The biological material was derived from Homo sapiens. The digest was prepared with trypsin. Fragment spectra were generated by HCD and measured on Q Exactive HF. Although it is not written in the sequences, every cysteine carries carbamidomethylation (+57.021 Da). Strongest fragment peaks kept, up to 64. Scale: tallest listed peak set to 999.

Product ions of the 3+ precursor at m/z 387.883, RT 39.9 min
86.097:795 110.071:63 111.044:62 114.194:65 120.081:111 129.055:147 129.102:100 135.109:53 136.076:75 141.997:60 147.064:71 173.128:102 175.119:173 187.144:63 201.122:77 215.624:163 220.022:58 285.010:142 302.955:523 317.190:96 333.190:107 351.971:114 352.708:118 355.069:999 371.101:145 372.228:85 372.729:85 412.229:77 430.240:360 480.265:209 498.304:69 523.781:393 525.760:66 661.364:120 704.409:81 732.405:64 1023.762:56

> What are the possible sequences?
LLRDYAPTGR - 99%

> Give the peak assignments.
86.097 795 immonium L/I
110.071 63 ?
111.044 62 ?
114.194 65 ?
120.081 111 ?
129.055 147 ?
129.102 100 ?
135.109 53 ?
136.076 75 immonium Y
141.997 60 ?
147.064 71 ?
173.128 102 ?
175.119 173 y1
187.144 63 ?
201.122 77 ?
215.624 163 y4(2+)
220.022 58 ?
285.010 142 ?
302.955 523 ?
317.190 96 ?
333.190 107 y3
351.971 114 ?
352.708 118 ?
355.069 999 ?
371.101 145 ?
372.228 85 ?
372.729 85 ?
412.229 77 y4-H2O
430.240 360 y4
480.265 209 ?
498.304 69 b4
523.781 393 ?
525.760 66 ?
661.364 120 b5
704.409 81 a6
732.405 64 b6
1023.762 56 ?